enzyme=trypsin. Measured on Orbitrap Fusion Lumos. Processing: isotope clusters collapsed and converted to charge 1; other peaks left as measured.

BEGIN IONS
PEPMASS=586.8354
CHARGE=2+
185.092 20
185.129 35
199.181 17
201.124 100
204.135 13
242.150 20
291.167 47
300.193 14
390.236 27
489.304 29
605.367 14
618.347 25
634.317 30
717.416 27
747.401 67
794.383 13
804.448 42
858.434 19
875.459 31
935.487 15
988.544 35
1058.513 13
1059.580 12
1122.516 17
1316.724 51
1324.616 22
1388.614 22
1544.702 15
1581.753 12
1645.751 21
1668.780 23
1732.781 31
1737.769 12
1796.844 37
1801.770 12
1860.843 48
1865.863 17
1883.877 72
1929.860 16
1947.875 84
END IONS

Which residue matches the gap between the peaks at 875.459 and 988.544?
Observed 113.085, residue mass 113.084, matched to leucine or isoleucine (L/I).

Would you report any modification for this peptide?
No, none to report.

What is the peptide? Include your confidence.
LALQLNSSAQK
Confidence: 99%

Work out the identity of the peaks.
185.129,b2
634.317,y6
747.401,y7
858.434,y8-NH3
875.459,y8
988.544,y9
1059.580,y10

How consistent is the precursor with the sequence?
The calculated m/z equals 586.8353; accordingly, the error equals +0.1 ppm.

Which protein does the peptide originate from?
Chromatin structure-remodeling complex protein RSC6 (RSC6, P25632), residues 405 to 415.